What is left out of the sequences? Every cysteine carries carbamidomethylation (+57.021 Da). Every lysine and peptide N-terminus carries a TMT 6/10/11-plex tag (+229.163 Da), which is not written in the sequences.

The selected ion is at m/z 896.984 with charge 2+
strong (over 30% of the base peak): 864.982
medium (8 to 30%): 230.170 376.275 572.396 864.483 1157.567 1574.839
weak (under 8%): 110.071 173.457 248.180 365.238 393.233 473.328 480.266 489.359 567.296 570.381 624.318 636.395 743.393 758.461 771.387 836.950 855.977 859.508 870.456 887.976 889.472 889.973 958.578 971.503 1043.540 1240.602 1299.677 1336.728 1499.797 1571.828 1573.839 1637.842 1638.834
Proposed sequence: YSSGFVTADM[Oxidation]IK (confidence 0.99)
Mods: oxidation on M10 | Intensity explained: 73% | Bonds covered: 10 of 11 | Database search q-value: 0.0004 | From protein: NADH-cytochrome b5 reductase 2 (CYB5R2, Q6BCY4)
Annotation:
- 864.982: p-CH4SO(2+)
- 230.170: tag ion
- 1157.567: b9
- 376.275: y1
- 572.396: y3-CH4SO
- 870.456: b6
- 393.233: b1
- 771.387: b5
- 743.393: a5
- 859.508: y6-CH4SO
- 1336.728: y11-CH4SO
- 480.266: b2
- 971.503: b7
- 624.318: b4
- 636.395: y3
- 365.238: a1
- 489.359: y2
- 1240.602: b10-CH4SO
- 887.976: p-H2O(2+)
- 567.296: b3
- 958.578: y7-CH4SO
- 758.461: y5-CH4SO

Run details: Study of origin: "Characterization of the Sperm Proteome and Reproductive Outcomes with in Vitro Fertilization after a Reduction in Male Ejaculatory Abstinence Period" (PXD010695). The origin of the sample is Homo sapiens. The sample: material: sperm from semen; clinical group: normal. Protease used: trypsin. Instrument and fragmentation method: Orbitrap Fusion, HCD.